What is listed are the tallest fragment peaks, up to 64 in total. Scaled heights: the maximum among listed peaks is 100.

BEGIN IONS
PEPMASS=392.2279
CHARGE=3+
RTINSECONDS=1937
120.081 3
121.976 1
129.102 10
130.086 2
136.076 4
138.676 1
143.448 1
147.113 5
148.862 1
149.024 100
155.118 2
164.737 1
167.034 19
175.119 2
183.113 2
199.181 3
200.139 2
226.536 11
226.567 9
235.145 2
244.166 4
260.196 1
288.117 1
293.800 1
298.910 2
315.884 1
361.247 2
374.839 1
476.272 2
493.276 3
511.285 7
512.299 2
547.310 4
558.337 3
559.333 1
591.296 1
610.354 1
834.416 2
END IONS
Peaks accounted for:
ion	m/z
y1 +K	147.113
y2 +I	260.196
y3 +T	361.247
y4 +D	476.272
y5 +A	547.310
y1-H2O	129.102
y1-NH3	130.086
b5-H2O	511.285
b6-H2O	610.354
Matches:
- ESLKAVADTIK (high, 90%)
PTMs: none
Elemental formula: C51H91N13O18
Theoretical neutral mass: 1173.6605 Da
Intensity explained: 16%
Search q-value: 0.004
From protein: NAD-binding protein (FOMPIDRAFT_152453, S8DQE6)
Position in protein: 76-86
Observed mass: 1173.662 Da

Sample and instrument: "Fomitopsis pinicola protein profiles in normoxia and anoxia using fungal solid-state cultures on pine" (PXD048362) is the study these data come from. The biological source of the sample is Fomitopsis pinicola. Protease used: trypsin. Recorded on Orbitrap Exploris 480.